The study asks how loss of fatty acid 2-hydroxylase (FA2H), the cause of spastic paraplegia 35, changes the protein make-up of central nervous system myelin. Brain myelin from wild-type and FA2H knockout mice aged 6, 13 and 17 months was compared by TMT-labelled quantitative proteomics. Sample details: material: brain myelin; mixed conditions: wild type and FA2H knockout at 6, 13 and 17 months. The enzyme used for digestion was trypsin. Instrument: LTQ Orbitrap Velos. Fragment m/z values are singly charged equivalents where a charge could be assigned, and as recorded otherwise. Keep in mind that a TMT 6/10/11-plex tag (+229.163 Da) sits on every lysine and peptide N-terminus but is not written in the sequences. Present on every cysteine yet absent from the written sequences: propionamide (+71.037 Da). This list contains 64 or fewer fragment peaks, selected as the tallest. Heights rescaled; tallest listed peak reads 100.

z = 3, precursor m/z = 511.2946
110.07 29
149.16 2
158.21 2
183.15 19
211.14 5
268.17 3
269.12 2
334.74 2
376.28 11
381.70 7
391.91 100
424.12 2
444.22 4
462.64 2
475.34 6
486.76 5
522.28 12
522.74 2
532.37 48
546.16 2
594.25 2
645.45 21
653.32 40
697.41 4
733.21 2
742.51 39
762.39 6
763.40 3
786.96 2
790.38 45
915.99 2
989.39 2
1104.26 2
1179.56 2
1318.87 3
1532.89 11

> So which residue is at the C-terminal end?
K, that is, lysine.

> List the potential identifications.
YEMHPLGVK
Certainty: confident, 99%

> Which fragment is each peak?
376.28 y1+, 475.34 y2+, 532.37 y3+, 645.45 y4+, 742.51 y5+, 522.28 b2+, 653.32 b3+, 790.38 b4+, 444.22 b5++, 762.39 a4+, 183.15 internal PL-CO, 211.14 internal PL, 268.17 internal PLG, 110.07 H immonium

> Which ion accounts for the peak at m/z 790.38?
The peak at m/z 790.38 belongs to b4+, i.e. the first 4 residues (YEMH), charge 1+.